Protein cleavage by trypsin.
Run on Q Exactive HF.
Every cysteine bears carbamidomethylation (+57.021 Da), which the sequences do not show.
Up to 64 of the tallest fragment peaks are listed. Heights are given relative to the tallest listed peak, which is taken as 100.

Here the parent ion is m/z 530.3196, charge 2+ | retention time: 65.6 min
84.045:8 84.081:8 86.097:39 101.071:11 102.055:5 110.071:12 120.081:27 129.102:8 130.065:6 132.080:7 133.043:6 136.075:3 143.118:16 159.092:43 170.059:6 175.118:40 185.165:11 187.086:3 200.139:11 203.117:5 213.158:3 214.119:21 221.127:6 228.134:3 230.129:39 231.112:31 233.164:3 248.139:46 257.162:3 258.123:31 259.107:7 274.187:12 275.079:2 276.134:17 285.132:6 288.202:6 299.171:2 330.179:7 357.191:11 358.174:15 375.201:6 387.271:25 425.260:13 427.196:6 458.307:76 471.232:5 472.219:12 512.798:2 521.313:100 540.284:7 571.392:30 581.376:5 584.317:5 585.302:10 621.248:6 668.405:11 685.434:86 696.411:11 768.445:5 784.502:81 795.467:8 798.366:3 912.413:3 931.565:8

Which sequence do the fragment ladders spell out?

Precursor record: m/z 530.3196 | charge 2+ | neutral mass 1058.625 Da.

The y series is read from the C-terminus and starts from water plus a proton (19.018):
y1 175.118: +156.100 = R
y2 274.187: +99.069 = V
y3 387.271: +113.084 = L/I
y4 458.307: +71.036 = A
y5 571.392: +113.085 = L/I
y6 685.434: +114.042 = N
y7 784.502: +99.068 = V
y8 931.565: +147.063 = F
Last y -> MH+ (whole peptide): 128.07 = Q

We read the b series from the N-terminus, starting from a proton (1.007):
b2 276.134: +275.127 = a gap, perhaps F + Q, or K + M(+15.99)
b3 375.201: +99.067 = V

Match: QFVNIALVR, calculated mass 1058.624 Da. The ladders do not distinguish L from I.

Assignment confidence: secure
Identified fragments: 521.31 = precursor-H2O++ | 685.43 = y6 | 784.50 = y7 | 458.31 = y4 | 248.14 = a2 | 175.12 = y1 | 86.10 = imm. L/I | 258.12 = b2-H2O | 571.39 = y5 | 120.08 = imm. F | 387.27 = y3 | 214.12 = internal-VN | 276.13 = b2 | 358.17 = b3-NH3 | 472.22 = b4-NH3 | 274.19 = y2 | 185.17 = internal-LV-CO | 357.19 = b3-H2O | 101.07 = a1 | 668.41 = y6-NH3 | 200.14 = internal-NI-CO | 585.30 = b5-NH3 | 931.57 = y8 | 84.05 = imm. Q-NH3 | 259.11 = b2-NH3 | 375.20 = b3 | 471.23 = b4-H2O | 768.45 = b7-H2O | 584.32 = b5-H2O | 257.16 = y2-NH3 | 228.13 = internal-NI | 213.16 = internal-LV | 299.17 = internal-NIA